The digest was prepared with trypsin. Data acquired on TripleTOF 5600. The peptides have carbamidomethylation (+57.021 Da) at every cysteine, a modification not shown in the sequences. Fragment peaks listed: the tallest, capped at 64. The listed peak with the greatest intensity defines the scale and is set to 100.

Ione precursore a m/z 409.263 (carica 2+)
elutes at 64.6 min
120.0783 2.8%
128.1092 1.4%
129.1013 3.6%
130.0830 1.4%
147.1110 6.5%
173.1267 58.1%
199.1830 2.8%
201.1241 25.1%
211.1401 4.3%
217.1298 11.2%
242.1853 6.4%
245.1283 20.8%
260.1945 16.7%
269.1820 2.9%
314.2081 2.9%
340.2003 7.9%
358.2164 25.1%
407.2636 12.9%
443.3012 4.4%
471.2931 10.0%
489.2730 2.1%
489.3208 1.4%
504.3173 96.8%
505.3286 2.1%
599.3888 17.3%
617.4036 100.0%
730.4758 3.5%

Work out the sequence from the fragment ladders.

The neutral mass of the precursor (m/z 409.263, 2+) is 816.511 Da.

y ions read from the C-terminal end; the starting point is water plus a proton (19.018):
y1 147.1110: +128.0932 = K
y2 260.1945: +113.0835 = L/I
y3 407.2636: +147.0691 = F
y4 504.3173: +97.0537 = P
y5 617.4036: +113.0863 = L/I
y6 730.4758: +113.0722 = L/I
Between the last y ion and the whole peptide (MH+): 87.04 = S

b fragments, read from the N-terminus, starting with one proton (1.007):
b2 201.1241: +200.1168 = perhaps L/I + S, or T + V (order unknown)
b3 314.2081: +113.0840 = L/I

Matched peptide: SLLPFLK. Calculated mass: 816.511 Da. The ladders do not distinguish L from I.

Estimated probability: 99%
Fragment assignments:
147.1110,y1
260.1945,y2
407.2636,y3
504.3173,y4
617.4036,y5
730.4758,y6
201.1241,b2
314.2081,b3
129.1013,y1-H2O
242.1853,y2-H2O
173.1267,a2
245.1283,int. PF
471.2931,int. LLPF
120.0783,Imm-F